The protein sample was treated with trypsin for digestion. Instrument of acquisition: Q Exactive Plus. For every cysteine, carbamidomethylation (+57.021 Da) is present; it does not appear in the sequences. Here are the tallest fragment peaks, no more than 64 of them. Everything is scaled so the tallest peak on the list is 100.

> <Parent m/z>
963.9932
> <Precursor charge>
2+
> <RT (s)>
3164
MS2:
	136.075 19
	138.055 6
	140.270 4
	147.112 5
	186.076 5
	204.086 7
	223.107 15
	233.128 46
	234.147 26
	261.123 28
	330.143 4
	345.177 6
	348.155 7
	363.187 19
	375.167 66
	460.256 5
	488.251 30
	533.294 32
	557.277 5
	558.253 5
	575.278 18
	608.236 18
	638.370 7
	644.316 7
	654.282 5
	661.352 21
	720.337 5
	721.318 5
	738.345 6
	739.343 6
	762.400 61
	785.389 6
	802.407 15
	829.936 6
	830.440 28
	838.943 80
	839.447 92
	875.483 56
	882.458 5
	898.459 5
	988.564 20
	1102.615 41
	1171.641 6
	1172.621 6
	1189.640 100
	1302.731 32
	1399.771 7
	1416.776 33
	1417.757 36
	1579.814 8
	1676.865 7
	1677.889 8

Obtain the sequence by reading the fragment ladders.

The precursor ion (m/z 963.9932, charge 2+) has a neutral mass of 1925.972 Da.

y series, read from the C-terminus, starting from water plus a proton (19.018):
y1 147.112: +128.094 = K
y2 234.147: +87.035 = S
y3 363.187: +129.040 = E
y5 533.294: +170.107 = perhaps A + V, or G + L/I (order unknown)
y6 661.352: +128.058 = Q
y7 762.400: +101.048 = T
y8 875.483: +113.083 = L/I
y9 988.564: +113.081 = L/I
y10 1102.615: +114.051 = N
y11 1189.640: +87.025 = S
y12 1302.731: +113.091 = L/I
y13 1416.776: +114.045 = N
Difference between MH+ and the last y ion: 510.20 = a gap, not read here

b series (read from the N-terminus; start 1.007, a proton):
b? 348.155: +347.148 = a gap, not read here
b? 738.345: +390.190 = a gap, not read here

The complement of y 1416.776 lies 163.06 from b 348.155: Y

Together the steps give {347.148}YNLSNLLTQ{170.107}ESK, with each open stretch written as its mass. L = Leu or Ile.

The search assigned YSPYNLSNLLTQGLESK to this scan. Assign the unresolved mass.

YSP weighs 347.148, for the gap of 347.148.
GL weighs 170.106, for the gap of 170.107.
Total: 1925.973 Da calculated, 1925.972 Da from the precursor.

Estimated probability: 0.99
Peak annotations: y1 147.112; y2 234.147; y3 363.187; y5 533.294; y6 661.352; y7 762.400; y8 875.483; y9 988.564; y10 1102.615; y11 1189.640; y12 1302.731; y13 1416.776; y14 1579.814; y15 1676.865; y15++ 838.943; y16++ 882.458; b3 348.155; b6 738.345; y3-H2O 345.177; y6-NH3 644.316; y11-H2O 1171.641; y11-NH3 1172.621; y15-H2O++ 829.936; y15-NH3++ 830.440; b3-H2O 330.143; b5-NH3 608.236; b6-H2O 720.337; b6-NH3 721.318; a2 223.107; internal PY-CO 233.128; internal PY 261.123; internal PYN 375.167; internal PYNL 488.251; internal PYNLS 575.278; imm. Y 136.075; y15++ iso1 839.447